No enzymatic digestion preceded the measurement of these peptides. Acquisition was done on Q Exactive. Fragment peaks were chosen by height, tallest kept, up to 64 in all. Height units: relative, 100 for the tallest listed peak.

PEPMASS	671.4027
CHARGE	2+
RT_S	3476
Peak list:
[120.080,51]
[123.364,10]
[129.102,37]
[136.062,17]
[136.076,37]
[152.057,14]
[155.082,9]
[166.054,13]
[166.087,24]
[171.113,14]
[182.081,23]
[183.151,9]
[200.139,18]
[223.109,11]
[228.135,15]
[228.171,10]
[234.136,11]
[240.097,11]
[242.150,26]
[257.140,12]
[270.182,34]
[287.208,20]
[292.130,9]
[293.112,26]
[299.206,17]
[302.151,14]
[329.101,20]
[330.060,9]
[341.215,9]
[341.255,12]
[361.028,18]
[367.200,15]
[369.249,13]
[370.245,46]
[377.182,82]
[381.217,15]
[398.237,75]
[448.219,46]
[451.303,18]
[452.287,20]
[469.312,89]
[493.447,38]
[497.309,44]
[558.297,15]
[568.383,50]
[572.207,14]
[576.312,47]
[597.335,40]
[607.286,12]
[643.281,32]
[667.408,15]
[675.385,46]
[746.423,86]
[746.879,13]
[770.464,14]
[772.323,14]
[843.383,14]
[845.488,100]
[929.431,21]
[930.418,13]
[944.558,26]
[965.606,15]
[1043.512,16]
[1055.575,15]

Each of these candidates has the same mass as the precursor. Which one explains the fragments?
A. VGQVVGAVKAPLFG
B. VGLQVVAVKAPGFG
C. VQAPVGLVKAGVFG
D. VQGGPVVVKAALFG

The answer is B. Count the b and y ions that match: 1 for A, 13 for B, 2 for C and 3 for D.

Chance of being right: 99%
Ion assignments:
ion	m/z
y2	223.109
y4	377.182
y5	448.219
y6	576.312
y7	675.385
y8	746.423
y9	845.488
y10	944.558
b3	270.182
b4	398.237
b5	497.309
b7	667.408
b10	965.606
y11-17	1055.575
b4-17	381.217
a2	129.102
a4	370.245
a5	469.312
int. PG	155.082
int. GL	171.113
int. KA	200.139
int. QV	228.135
int. VK	228.171
int. LQ	242.150
int. AVK	299.206
int. PGF	302.151
int. VVAV	369.249
F immonium	120.080